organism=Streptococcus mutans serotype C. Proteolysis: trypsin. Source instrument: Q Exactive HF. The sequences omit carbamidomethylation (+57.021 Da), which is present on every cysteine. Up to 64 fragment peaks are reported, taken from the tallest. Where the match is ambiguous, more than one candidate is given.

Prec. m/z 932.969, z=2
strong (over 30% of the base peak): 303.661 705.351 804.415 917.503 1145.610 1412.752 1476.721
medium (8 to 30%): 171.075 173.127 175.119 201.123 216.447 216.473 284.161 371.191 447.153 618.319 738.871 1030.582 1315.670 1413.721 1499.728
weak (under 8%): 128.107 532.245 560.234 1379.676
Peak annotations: 917.503 y8 | 705.351 y6 | 804.415 y7 | 1476.721 y13 | 1145.610 y10 | 1030.582 y9 | 447.153 internal-PSM[Oxidation]D | 738.871 y13^2+ | 284.161 b3-18 | 175.119 y1 | 618.319 y5 | 371.191 b4-18 | 173.127 a2 | 201.123 b2 | 1379.676 y12 | 560.234 internal-PSM[Oxidation]DI
Likeliest peptide: VTTSPSM[Oxidation]DILVSSNLER (99%)
Mods: oxidation on M7
Formula: C77H133N21O30S
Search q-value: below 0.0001
Taxon: Streptococcus mutans